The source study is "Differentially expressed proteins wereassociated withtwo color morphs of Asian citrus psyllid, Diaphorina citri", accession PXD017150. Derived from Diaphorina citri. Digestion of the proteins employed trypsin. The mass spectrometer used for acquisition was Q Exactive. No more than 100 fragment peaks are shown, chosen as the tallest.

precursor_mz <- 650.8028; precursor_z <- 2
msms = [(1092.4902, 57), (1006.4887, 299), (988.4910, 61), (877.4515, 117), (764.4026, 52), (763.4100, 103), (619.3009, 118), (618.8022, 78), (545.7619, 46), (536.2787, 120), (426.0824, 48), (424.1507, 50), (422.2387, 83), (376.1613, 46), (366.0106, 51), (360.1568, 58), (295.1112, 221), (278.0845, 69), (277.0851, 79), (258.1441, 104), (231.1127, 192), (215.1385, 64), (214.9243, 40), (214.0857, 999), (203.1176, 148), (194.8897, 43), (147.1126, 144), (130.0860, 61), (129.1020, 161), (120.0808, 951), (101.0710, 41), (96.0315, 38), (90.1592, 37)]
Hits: {"FM(ox)ENINNFQK": "99%"}
Modified residues: oxidation on M2; Chemical formula: C57H85N15O18S; Monoisotopic mass: 1299.5918 Da; Precursor error: -0.6 ppm; Share of listed intensity explained: 65%; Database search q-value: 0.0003; Neutral mass: 1299.591 Da; Stretches of unproven order: F1-M2, I5-N6, F8-Q9
What each peak is: imm. Q at 101.0710 | imm. F at 120.0808 | y1-H2O at 129.1020 | y1-NH3 at 130.0860 | y1 at 147.1126 | b2-CH4SO at 231.1127 | y2-NH3 at 258.1441 | internal M(ox)E at 277.0851 | b2 at 295.1112 | b3-CH4SO at 360.1568 | internal NNF at 376.1613 | y3 at 422.2387 | b3 at 424.1507 | y4 at 536.2787 | precursor-CH4SO++ at 618.8022 | precursor-CH4SO++ isotope at 619.3009 | y6 at 763.4100 | y7 at 877.4515 | y8-H2O at 988.4910 | y8 at 1006.4887